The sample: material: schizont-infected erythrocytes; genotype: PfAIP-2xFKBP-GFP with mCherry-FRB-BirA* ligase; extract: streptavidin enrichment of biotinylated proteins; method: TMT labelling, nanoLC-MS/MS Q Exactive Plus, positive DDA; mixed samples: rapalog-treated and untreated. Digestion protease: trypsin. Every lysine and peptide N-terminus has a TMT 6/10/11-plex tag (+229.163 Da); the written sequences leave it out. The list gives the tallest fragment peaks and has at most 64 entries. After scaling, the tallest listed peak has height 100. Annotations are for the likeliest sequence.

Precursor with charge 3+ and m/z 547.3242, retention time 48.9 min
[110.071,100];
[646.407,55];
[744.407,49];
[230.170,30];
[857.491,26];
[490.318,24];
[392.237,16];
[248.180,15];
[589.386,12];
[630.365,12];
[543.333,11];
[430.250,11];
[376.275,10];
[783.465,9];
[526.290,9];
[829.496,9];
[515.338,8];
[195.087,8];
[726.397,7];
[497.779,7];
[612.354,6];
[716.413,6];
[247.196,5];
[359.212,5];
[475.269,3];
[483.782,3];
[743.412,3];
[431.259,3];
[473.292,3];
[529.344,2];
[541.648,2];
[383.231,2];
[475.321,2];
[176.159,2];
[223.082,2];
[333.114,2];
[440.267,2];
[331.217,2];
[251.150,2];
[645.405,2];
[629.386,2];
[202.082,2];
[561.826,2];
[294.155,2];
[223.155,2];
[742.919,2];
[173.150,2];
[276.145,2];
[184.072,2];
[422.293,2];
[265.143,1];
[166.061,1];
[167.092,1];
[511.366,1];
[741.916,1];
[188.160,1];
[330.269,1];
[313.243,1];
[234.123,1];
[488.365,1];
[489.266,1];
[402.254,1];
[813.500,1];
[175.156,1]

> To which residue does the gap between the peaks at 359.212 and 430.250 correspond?
The gap equals 71.038 and corresponds to alanine (A), which has a residue mass of 71.037.

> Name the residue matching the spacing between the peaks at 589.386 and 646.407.
The step is 57.021; glycine (G) has residue mass 57.021 and matches it.

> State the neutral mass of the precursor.
The neutral mass is 1638.951 Da, from (m/z − 1.00728) × 3.

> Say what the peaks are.
110.07 -> imm. H; 167.09 -> HG-CO internal; 184.07 -> SN-H2O internal; 195.09 -> HG internal; 202.08 -> SN internal; 223.16 -> LH-CO internal; 230.17 -> tag ion; 251.15 -> LH internal; 294.16 -> HGV internal; 331.22 -> a1; 359.21 -> b1; 376.28 -> y1; 392.24 -> y5^2+; 402.25 -> a2; 430.25 -> b2; 440.27 -> y6-NH3^2+; 473.29 -> y2-NH3; 489.27 -> b7-NH3^2+; 490.32 -> y2; 497.78 -> b7^2+; 515.34 -> a3; 526.29 -> b8^2+; 541.65 -> precursor-NH3^3+; 543.33 -> b3; 589.39 -> y3; 612.35 -> b4-H2O; 629.39 -> y4-NH3; 630.37 -> b4; 646.41 -> y4; 716.41 -> a5; 726.40 -> b5-H2O; 744.41 -> b5; 783.47 -> y5; 829.50 -> a6; 857.49 -> b6

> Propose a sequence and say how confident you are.
EALSNLHGVNK
Estimated confidence: very high, 99%
Other possibilities: none